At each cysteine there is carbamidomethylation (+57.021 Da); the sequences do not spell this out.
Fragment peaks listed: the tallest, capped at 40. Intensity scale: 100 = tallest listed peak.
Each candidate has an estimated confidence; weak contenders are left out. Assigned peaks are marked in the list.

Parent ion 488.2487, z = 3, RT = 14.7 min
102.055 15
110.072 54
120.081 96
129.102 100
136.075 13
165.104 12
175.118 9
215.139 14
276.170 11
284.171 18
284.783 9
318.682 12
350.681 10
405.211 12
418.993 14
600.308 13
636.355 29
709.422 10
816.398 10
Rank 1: no reliable match
Measured neutral mass: 1461.724 Da

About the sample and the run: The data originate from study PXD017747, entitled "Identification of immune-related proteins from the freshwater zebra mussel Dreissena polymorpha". The biological source of the sample is Dreissena polymorpha. The enzyme used for digestion was trypsin. The spectra were recorded on Q Exactive HF.